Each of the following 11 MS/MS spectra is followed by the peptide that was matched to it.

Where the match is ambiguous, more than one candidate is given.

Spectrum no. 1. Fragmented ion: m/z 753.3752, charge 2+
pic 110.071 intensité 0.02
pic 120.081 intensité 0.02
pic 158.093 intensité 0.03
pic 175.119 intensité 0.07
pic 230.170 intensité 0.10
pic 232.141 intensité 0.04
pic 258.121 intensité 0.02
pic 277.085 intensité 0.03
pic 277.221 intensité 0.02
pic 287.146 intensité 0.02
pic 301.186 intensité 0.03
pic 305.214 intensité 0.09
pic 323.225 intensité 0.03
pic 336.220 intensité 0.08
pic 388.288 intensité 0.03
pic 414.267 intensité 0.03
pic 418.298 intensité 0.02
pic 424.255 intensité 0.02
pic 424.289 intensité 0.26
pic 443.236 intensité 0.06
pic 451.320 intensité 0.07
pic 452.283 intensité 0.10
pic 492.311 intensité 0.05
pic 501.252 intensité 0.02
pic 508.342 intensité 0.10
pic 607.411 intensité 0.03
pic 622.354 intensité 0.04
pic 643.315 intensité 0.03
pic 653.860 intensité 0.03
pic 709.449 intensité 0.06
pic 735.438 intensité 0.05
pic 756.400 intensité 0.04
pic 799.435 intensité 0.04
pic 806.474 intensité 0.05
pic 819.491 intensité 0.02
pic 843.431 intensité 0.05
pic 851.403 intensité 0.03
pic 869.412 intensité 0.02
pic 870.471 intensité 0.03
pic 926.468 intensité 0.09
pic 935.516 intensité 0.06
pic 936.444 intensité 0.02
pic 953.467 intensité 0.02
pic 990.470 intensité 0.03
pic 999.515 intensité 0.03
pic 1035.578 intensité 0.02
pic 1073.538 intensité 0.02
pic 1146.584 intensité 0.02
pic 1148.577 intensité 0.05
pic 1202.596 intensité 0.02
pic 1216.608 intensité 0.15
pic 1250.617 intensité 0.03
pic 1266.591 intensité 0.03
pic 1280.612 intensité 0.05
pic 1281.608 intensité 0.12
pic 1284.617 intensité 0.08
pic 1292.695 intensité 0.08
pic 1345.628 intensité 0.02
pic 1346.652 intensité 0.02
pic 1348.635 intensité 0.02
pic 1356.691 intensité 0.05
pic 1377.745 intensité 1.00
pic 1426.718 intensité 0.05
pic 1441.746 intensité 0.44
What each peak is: y1 = 175.119, y2 = 232.141, b1 = 452.283, b4 = 799.435, b5 = 870.471, b6 = 999.515, y1-NH3 = 158.093, y4-CH4SO = 443.236, y6-CH4SO = 643.315, y7-CH4SO = 756.400, y8-CH4SO = 843.431, y9-CH4SO = 990.470, b3-CH4SO = 622.354, b4-CH4SO = 735.438, b5-CH4SO = 806.474, b6-CH4SO = 935.516, a1 = 424.289, immonium F = 120.081, intact tag = 305.214
Peptide: (+304.21)-FM(+15.99)SIAEQM(+15.99)GR
Est. probability: 90%
Lower-ranked matches: n/a
Protein match: 5-oxoprolinase (Oplah, Q8K010) | Organism: Mus musculus

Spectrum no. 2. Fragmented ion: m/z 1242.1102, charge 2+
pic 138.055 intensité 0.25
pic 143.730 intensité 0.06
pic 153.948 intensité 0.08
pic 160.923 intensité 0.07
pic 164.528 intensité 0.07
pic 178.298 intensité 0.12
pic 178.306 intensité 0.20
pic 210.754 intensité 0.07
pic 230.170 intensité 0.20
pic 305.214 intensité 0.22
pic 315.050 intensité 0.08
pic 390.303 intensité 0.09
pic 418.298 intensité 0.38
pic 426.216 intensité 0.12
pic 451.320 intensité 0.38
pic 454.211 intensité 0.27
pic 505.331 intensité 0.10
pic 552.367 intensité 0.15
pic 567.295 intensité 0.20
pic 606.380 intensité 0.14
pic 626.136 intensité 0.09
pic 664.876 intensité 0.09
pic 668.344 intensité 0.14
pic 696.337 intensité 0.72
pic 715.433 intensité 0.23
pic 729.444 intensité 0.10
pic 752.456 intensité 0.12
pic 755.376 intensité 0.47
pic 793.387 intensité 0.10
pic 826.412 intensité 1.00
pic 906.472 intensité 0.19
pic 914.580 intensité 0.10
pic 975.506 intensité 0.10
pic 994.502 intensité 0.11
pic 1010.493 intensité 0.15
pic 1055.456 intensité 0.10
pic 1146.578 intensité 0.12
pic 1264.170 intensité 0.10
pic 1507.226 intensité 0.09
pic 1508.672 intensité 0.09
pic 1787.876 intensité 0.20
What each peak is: y1 = 451.320, y2 = 552.367, y3 = 715.433, y5 = 975.506, y7 = 1146.578, y13 = 1787.876, b1 = 454.211, b2 = 567.295, b3 = 696.337, b4 = 793.387, b5 = 906.472, a1 = 426.216, a3 = 668.344, intact tag = 305.214
Peptide: [+304.2071]-C[+45.9877]LEPLSSEQGNMEYTK[+304.2071]
Est. probability: 90%
Lower-ranked matches: n/a
Protein match: HEAT repeat-containing protein 1 (Heatr1, G3X9B1) | Organism: Mus musculus

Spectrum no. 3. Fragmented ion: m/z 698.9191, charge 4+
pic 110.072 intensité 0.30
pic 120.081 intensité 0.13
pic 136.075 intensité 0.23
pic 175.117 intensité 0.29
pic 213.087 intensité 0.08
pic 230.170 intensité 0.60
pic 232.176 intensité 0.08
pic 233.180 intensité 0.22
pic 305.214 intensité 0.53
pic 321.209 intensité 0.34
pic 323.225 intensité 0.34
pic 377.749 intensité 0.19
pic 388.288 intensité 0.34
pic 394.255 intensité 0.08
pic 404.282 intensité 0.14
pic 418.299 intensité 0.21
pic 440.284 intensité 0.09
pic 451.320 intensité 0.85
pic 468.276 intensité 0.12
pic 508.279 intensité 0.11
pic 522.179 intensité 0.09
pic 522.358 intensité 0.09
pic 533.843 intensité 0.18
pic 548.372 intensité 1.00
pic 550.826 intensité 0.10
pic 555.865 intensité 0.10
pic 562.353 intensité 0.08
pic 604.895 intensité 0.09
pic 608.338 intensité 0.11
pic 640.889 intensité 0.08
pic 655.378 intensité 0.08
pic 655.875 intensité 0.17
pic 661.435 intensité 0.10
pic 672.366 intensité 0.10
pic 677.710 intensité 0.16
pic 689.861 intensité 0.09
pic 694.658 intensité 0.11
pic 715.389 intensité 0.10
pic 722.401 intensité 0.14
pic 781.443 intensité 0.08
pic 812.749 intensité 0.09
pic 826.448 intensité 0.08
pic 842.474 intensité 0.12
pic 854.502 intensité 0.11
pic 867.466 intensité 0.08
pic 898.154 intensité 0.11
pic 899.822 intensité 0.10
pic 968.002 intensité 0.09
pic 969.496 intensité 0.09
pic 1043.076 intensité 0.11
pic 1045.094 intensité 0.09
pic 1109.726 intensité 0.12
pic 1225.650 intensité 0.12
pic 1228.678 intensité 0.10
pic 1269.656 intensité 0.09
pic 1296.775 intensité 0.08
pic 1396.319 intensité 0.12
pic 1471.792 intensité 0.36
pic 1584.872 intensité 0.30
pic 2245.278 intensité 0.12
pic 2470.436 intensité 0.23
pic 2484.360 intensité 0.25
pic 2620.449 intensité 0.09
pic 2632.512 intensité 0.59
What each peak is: y1 = 451.320, y2 = 548.372, y4 = 1109.726, y5²⁺ = 604.895, y6²⁺ = 661.435, b1 = 404.282, b4²⁺ = 533.843, b5²⁺ = 608.338, b6²⁺ = 672.366, b7 = 1471.792, b8 = 1584.872, b9²⁺ = 842.474, b11 = 2245.278, b12³⁺ = 781.443, prec-NH3⁴⁺ = 694.658, intact tag = 305.214
Peptide: [+304.2071]-VK[+304.2071]ETC[+45.9877]QQLVEK[+304.2071]PK[+304.2071]
Est. probability: 90%
Lower-ranked matches: n/a
Protein match: Zinc finger CCCH domain-containing protein 13 (Zc3h13, E9Q784) | Organism: Mus musculus

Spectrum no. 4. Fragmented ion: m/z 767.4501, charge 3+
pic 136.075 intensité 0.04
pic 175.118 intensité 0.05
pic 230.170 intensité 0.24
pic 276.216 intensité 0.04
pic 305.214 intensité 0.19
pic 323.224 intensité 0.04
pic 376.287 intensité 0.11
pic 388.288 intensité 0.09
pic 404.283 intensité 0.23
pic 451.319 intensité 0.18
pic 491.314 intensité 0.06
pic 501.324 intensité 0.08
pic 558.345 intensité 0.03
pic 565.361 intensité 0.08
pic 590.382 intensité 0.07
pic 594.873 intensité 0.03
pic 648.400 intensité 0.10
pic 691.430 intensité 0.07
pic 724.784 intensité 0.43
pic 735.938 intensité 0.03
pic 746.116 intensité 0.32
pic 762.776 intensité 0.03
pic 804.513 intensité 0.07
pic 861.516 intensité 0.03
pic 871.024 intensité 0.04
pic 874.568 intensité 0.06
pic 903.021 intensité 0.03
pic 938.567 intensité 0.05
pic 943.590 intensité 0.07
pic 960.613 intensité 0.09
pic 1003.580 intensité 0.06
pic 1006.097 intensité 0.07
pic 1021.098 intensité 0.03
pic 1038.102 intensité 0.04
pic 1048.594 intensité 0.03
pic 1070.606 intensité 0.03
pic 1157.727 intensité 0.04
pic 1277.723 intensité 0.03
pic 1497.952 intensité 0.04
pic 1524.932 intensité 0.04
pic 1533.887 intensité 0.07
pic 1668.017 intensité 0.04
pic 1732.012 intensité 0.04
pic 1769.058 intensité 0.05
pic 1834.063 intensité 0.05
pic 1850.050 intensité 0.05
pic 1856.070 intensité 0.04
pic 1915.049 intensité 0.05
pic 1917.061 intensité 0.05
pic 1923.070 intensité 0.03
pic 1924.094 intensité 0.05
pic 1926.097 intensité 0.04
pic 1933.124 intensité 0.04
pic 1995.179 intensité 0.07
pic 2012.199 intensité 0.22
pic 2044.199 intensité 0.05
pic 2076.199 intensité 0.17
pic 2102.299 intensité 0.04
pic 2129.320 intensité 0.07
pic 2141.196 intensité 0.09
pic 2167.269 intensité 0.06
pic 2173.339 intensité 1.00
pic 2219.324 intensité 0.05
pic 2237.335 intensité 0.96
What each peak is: y1 = 451.319, y2 = 565.361, y5 = 938.567, b1 = 404.283, b2 = 491.314, b3 = 590.382, b4 = 691.430, b5 = 804.513, b6 = 960.613, y3-CH4SO = 648.400, y5-CH4SO = 874.568, b6-NH3 = 943.590, b12-CH4SO = 1524.932, a1 = 376.287, prec-CH4SO³⁺ = 746.116, intact tag = 305.214
Peptide: (+304.21)-VSVTIRPGM(+15.99)TLLM(+15.99)NK(+304.21)
Est. probability: 99%
Lower-ranked matches: n/a

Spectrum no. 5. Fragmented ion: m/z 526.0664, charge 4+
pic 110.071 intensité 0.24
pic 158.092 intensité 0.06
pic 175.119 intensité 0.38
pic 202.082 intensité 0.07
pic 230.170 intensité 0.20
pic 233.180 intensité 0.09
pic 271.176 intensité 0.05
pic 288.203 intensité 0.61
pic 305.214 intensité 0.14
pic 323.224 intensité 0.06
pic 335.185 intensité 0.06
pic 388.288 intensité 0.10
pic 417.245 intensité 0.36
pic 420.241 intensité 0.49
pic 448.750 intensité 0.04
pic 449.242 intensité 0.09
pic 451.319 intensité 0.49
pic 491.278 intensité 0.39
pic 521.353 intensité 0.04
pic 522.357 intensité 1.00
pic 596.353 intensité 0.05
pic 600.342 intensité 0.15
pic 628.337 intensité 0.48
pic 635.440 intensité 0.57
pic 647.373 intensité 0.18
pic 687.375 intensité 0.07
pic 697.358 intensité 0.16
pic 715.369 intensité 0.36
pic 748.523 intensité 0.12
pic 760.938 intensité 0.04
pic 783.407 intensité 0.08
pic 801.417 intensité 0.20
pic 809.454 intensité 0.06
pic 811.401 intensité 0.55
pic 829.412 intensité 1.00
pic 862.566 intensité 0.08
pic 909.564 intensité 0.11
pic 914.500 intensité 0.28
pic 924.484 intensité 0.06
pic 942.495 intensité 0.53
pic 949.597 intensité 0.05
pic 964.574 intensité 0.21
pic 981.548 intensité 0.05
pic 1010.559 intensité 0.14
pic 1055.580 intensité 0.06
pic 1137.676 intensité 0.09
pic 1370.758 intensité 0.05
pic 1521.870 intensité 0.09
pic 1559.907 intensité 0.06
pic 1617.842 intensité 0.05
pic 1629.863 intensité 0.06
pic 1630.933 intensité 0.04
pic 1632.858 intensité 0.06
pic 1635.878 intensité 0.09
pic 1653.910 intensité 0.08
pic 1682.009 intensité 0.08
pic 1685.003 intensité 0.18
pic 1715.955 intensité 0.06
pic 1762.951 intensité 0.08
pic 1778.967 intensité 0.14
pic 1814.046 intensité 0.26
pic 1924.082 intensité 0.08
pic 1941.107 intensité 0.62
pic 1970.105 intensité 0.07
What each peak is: y1 = 175.119, y2 = 288.203, y3 = 417.245, y5 = 964.574, y9 = 1682.009, b1 = 420.241, b3 = 909.564, b5 = 1137.676, b7 = 1685.003, b8 = 1814.046, y1-NH3 = 158.092, y2-NH3 = 271.176, intact tag = 305.214
Peptide: (+304.21)-DGK(+304.21)LDK(+304.21)DEIR
Est. probability: 99%
Lower-ranked matches: n/a
Protein match: Reticulocalbin-1 (Rcn1, Q05186) | Organism: Mus musculus

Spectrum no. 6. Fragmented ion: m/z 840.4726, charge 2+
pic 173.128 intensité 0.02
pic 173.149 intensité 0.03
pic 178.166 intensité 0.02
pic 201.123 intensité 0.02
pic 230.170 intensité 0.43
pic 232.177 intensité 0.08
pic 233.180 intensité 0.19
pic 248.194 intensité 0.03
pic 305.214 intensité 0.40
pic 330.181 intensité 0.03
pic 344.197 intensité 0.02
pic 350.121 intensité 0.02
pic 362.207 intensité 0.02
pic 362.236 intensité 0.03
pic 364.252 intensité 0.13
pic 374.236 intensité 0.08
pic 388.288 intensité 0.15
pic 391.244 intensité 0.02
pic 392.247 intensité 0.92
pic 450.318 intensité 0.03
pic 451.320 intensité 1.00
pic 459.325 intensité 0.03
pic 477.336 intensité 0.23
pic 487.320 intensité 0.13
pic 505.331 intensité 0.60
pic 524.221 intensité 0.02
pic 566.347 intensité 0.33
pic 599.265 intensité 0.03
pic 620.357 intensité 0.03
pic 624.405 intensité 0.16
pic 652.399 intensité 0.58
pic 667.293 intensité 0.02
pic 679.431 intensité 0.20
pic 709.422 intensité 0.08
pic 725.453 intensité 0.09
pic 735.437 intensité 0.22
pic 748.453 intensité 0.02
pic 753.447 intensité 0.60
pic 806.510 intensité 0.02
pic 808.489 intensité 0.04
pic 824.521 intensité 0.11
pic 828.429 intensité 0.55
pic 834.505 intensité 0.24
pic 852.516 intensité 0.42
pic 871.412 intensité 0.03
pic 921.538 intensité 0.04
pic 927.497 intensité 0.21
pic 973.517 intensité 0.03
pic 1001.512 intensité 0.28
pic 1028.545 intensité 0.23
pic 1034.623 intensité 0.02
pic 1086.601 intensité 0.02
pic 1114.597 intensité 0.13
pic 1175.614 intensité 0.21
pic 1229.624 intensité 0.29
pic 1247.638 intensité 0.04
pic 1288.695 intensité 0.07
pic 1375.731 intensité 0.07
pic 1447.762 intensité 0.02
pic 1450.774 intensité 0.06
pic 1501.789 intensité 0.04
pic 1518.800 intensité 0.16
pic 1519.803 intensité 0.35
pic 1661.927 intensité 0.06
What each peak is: y1 = 451.320, y2 = 566.347, y3 = 679.431, y4 = 828.429, y5 = 927.497, y6 = 1028.545, y7 = 1175.614, y8 = 1288.695, b1 = 392.247, b2 = 505.331, b3 = 652.399, b4 = 753.447, b5 = 852.516, b6 = 1001.512, b7 = 1114.597, b8 = 1229.624, b2-H2O = 487.320, b4-H2O = 735.437, b5-H2O = 834.505, a1 = 364.252, a2 = 477.336, a3 = 624.405, a4 = 725.453, a5 = 824.521, a6 = 973.517, a7 = 1086.601, TV-CO internal = 173.128, TV internal = 201.123, IFT-H2O internal = 344.197, TVC[+45.9877] internal = 350.121, IFT internal = 362.207, intact tag = 305.214
Peptide: [+304.2071]-SIFTVC[+45.9877]LDK[+304.2071]
Est. probability: 90%
Lower-ranked matches: n/a
Protein match: Carnitine O-acetyltransferase (Crat, P47934) | Organism: Mus musculus

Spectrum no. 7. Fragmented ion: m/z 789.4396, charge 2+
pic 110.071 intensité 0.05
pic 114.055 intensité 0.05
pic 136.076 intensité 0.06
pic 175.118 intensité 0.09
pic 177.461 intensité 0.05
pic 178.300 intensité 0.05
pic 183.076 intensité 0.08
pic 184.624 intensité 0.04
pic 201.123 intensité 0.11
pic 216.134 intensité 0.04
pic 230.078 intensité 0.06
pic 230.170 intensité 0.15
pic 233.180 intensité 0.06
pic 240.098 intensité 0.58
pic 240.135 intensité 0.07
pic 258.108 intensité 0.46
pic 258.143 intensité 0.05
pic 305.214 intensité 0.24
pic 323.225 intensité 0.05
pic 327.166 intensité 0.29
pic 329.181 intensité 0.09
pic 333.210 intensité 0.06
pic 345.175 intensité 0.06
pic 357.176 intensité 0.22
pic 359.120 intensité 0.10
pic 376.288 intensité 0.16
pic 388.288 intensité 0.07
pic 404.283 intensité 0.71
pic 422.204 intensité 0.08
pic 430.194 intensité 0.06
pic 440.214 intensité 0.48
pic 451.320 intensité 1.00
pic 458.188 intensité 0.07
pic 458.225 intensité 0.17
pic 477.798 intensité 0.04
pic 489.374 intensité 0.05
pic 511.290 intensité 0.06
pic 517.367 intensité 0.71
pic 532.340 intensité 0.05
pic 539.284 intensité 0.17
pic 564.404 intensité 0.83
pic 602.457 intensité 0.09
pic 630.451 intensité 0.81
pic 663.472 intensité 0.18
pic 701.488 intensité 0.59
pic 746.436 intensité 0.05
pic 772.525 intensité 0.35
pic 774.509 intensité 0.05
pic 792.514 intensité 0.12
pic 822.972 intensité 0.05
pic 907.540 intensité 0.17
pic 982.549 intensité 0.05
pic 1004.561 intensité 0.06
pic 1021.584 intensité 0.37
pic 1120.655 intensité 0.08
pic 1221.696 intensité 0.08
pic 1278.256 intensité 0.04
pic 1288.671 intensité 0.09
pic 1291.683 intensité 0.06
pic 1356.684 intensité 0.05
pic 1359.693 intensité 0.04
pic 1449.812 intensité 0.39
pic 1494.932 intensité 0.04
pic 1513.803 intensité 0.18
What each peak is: y1 = 451.320, y2 = 564.404, y3 = 663.472, y4 = 792.514, y5 = 907.540, y6 = 1021.584, y6²⁺ = 511.290, y7 = 1120.655, y8 = 1221.696, b1 = 114.055, b3 = 258.108, b4 = 357.176, b5 = 458.225, y4-H2O = 774.509, y6-NH3 = 1004.561, b2-H2O = 183.076, b3-H2O = 240.098, b5-H2O = 440.214, b6-H2O = 539.284, a4 = 329.181, VT internal = 201.123, ND internal = 230.078, GVT-H2O internal = 240.135, GVT internal = 258.143, SGVT internal = 345.175, NDE internal = 359.120, TVND internal = 430.194, VNDE internal = 458.188, intact tag = 305.214
Peptide: (+42.01)-ASGVTVNDEVIK(+304.21)
Est. probability: 99%
Lower-ranked matches: n/a
Protein match: Cofilin-2 (Cfl2, P45591) | Organism: Mus musculus

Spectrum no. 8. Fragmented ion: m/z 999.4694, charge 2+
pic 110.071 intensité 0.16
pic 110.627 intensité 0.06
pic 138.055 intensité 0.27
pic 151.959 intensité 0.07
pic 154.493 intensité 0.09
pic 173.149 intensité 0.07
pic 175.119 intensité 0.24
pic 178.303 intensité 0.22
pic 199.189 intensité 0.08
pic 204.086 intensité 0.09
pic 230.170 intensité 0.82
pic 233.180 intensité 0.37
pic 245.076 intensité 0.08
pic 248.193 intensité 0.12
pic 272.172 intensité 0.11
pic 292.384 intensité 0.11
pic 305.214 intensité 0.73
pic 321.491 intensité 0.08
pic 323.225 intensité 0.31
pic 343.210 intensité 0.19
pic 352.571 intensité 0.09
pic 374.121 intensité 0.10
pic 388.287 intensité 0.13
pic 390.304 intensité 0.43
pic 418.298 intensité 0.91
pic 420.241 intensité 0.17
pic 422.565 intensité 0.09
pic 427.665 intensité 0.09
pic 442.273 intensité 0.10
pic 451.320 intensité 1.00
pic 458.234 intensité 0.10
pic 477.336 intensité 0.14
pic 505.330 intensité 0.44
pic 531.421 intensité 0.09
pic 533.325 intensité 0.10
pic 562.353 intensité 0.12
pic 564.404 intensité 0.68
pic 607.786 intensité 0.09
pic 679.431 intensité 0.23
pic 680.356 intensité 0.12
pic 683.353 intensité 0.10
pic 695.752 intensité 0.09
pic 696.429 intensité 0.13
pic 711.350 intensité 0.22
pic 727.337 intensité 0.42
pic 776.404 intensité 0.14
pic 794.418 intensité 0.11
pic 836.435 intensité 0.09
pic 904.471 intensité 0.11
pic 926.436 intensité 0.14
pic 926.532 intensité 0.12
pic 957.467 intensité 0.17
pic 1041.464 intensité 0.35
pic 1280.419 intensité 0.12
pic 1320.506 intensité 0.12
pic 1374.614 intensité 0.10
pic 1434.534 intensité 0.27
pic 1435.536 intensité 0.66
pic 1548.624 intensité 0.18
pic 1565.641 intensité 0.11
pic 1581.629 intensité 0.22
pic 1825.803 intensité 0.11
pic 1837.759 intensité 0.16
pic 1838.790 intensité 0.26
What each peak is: y1 = 451.320, y2 = 564.404, y3 = 679.431, y5 = 957.467, b1 = 418.298, b2 = 505.330, b3 = 562.353, b4 = 711.350, b6 = 926.436, b7 = 1041.464, b10 = 1434.534, a1 = 390.304, a2 = 477.336, a4 = 683.353, intact tag = 305.214
Peptide: [+304.2071]-LSGC[+45.9877]SQDC[+45.9877]EDLK[+304.2071]
Est. probability: 90%
Lower-ranked matches: n/a
Protein match: Prolow-density lipoprotein receptor-related protein 1 (Lrp1, Q91ZX7) | Organism: Mus musculus

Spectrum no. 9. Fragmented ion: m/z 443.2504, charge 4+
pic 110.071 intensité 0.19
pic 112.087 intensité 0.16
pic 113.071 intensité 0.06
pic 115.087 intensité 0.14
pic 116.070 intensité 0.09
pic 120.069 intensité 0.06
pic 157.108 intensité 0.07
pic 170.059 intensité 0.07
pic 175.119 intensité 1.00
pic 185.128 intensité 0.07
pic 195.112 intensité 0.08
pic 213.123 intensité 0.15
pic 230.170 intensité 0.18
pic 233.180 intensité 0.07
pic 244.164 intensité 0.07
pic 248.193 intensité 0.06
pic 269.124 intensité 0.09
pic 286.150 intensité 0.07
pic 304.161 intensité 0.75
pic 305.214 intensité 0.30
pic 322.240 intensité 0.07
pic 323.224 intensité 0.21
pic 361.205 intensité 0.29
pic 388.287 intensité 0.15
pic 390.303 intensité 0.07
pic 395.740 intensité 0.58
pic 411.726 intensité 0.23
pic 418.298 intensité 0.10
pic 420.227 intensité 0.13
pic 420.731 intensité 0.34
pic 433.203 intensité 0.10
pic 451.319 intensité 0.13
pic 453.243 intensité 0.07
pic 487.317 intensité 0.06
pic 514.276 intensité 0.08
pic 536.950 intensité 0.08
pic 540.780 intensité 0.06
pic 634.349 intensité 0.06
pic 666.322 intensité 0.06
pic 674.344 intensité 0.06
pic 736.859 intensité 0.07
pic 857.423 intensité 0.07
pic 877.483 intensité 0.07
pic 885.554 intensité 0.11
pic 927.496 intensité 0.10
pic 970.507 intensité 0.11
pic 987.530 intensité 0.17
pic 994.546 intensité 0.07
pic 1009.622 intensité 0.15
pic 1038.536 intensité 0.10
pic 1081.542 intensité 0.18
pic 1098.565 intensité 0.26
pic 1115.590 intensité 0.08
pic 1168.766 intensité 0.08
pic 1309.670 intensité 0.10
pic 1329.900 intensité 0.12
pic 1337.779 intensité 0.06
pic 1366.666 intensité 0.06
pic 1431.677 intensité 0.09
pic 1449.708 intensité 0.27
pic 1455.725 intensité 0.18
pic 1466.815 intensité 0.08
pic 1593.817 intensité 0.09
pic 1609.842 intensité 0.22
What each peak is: y1 = 175.119, y2 = 304.161, y3 = 433.203, y5 = 994.546, y7 = 1309.670, b4²⁺ = 453.243, b5 = 1337.779, b6 = 1466.815, y1-H2O = 157.108, y2-H2O = 286.150, immonium R-NH3 = 112.087, intact tag = 305.214
Peptide: (+304.21)-RWEEK(+304.21)EER
Est. probability: 99%
Lower-ranked matches: n/a
Protein match: Lysocardiolipin acyltransferase 1 (Lclat1, Q3UN02) | Organism: Mus musculus

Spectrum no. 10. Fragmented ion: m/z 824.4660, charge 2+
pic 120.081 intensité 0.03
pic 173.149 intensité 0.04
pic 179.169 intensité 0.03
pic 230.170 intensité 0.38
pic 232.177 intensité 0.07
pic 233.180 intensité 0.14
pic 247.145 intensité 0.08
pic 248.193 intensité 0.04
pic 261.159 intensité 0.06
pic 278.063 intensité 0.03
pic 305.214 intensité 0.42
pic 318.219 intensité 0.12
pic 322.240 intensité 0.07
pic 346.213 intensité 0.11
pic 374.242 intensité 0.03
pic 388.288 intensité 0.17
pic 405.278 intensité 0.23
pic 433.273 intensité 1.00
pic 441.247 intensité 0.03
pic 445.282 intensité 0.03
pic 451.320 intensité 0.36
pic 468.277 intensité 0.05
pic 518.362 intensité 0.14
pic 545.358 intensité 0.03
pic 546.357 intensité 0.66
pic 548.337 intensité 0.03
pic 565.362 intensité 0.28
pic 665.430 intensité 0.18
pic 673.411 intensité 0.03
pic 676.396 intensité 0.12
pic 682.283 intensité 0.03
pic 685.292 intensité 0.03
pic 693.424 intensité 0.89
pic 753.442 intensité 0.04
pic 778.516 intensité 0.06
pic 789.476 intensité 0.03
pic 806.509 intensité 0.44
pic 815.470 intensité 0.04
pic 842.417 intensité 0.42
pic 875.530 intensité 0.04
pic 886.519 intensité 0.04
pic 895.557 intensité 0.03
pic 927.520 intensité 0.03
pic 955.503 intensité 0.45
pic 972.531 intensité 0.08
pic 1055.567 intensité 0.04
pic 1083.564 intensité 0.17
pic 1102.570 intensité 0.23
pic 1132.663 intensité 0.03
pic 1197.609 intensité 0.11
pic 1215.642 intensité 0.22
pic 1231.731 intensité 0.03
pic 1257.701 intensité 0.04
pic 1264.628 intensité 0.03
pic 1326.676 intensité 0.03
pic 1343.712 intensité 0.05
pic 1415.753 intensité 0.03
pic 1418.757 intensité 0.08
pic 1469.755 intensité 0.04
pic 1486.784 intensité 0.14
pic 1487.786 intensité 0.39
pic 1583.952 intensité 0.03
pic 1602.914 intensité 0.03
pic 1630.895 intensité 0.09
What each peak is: y1 = 451.320, y2 = 565.362, y4 = 842.417, y6 = 1102.570, b1 = 433.273, b2 = 546.357, b3 = 693.424, b4 = 806.509, b5 = 955.503, b6 = 1083.564, b7 = 1197.609, y2-NH3 = 548.337, b3-NH3 = 676.396, b4-NH3 = 789.476, a1 = 405.278, a2 = 518.362, a3 = 665.430, a4 = 778.516, a6 = 1055.567, LF internal = 261.159, C[+45.9877]Q internal = 278.063, LFL internal = 374.242, immonium F = 120.081, intact tag = 305.214
Peptide: [+304.2071]-QLFLC[+45.9877]QNK[+304.2071]
Est. probability: 90%
Lower-ranked matches: n/a
Protein match: Leucine-rich repeat-containing protein 19 (Lrrc19, Q8BZT5) | Organism: Mus musculus

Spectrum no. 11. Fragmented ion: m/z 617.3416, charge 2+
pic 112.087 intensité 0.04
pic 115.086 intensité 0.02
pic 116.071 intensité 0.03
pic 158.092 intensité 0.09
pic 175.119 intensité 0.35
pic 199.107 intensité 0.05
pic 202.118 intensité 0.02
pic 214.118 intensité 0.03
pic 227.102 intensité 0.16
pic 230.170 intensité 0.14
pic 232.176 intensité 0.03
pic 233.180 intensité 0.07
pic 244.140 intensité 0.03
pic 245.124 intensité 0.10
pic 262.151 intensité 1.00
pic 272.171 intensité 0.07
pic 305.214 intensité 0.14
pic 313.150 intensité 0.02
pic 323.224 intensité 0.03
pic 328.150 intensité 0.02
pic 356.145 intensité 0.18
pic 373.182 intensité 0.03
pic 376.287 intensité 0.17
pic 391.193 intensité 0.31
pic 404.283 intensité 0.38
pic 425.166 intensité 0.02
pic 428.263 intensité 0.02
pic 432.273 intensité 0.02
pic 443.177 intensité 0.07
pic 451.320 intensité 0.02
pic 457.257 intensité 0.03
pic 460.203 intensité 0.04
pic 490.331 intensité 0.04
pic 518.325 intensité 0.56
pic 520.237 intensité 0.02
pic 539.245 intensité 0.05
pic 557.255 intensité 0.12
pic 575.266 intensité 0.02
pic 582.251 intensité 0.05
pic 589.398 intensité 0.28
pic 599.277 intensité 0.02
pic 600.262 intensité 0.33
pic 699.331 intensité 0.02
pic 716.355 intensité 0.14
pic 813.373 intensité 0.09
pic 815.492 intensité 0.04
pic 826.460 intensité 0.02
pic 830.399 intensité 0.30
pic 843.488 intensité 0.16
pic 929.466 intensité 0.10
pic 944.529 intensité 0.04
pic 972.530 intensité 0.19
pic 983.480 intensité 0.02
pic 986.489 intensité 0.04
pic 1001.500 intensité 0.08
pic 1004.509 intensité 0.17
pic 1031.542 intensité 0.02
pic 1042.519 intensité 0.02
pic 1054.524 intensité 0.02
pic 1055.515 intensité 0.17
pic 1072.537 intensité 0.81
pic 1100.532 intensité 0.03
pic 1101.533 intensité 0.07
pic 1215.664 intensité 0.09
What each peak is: y1 = 175.119, y2 = 262.151, y3 = 391.193, y4 = 520.237, y6 = 716.355, y7 = 830.399, b1 = 404.283, b2 = 518.325, b5 = 843.488, b6 = 972.530, y1-NH3 = 158.092, y2-H2O = 244.140, y2-NH3 = 245.124, y3-H2O = 373.182, y5-H2O = 599.277, y5-NH3 = 600.262, y6-NH3 = 699.331, y7-NH3 = 813.373, b5-NH3 = 826.460, a1 = 376.287, a2 = 490.331, a3 = 589.398, a5 = 815.492, PE-CO internal = 199.107, NV internal = 214.118, PE internal = 227.102, PEE internal = 356.145, PEES internal = 443.177, immonium R-NH3 = 112.087, intact tag = 305.214
Peptide: (+304.21)-VNVPEESR
Est. probability: 99%
Lower-ranked matches: n/a
Protein match: Gamma-adducin (Add3, Q9QYB5) | Organism: Mus musculus

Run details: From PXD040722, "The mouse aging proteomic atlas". The sample was taken from Mus musculus. Digestion protease: trypsin. The instrument used was Orbitrap Fusion Lumos.